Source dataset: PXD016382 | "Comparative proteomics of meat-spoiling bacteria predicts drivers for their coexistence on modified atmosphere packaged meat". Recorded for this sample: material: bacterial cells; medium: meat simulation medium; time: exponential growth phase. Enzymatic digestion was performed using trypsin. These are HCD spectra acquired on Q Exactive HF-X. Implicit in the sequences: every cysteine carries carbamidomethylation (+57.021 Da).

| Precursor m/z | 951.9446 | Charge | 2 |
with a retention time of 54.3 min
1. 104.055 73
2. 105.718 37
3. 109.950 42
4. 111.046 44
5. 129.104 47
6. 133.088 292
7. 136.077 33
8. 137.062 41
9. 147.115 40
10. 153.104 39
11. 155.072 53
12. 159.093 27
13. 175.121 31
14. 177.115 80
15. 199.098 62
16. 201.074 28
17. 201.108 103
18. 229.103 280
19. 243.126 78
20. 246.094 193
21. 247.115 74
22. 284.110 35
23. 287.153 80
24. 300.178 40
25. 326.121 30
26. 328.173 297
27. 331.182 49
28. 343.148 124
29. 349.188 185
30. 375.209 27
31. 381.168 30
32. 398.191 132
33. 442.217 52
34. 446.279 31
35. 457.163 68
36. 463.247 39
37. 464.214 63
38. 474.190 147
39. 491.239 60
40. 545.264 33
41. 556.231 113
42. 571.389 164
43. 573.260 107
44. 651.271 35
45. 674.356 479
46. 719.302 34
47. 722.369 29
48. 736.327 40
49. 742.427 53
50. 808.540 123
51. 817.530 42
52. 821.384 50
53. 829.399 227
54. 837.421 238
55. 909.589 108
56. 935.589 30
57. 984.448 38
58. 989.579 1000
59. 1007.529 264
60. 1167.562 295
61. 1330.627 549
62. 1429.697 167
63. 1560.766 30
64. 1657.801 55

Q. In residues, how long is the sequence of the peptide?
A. A total of 16 residues.

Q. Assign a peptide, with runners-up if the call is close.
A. MNPMVYCGLYPIDSSR [firm, 98%]

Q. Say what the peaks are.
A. {"imm. M": 104.06, "imm. Y": 136.08, "y1+": 175.12, "internal-PM-CO": 201.11, "internal-PM": 229.10, "b2+": 246.09, "b3-NH3+": 326.12, "internal-PMV": 328.17, "b3+": 343.15, "y3+": 349.19, "internal-NPMV": 442.22, "b4-NH3+": 457.16, "y4+": 464.21, "b4+": 474.19, "internal-PMVY": 491.24, "a5+": 545.26, "b5-NH3+": 556.23, "b5+": 573.26, "internal-PMVYC": 651.27, "y6+": 674.36, "b6-NH3+": 719.30, "b6+": 736.33, "y14++": 829.40, "y7+": 837.42, "y9+": 1007.53, "y10+": 1167.56, "y11+": 1330.63, "y12+": 1429.70, "y14+": 1657.80}

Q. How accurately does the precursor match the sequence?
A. Theoretical m/z 951.9310; mass error +14.3 ppm.

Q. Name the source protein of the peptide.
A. Elongation factor 4 (lepA, A0A2R7ZZX2, Carnobacterium divergens), residues 300 to 315; the same sequence is also encoded elsewhere (other genes: 1).

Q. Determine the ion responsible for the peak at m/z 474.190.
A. What appears at m/z 474.190 is b4+, namely the first 4 residues (MNPM), charge 1+.

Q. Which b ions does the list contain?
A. b2, b3, b4, b5 and b6.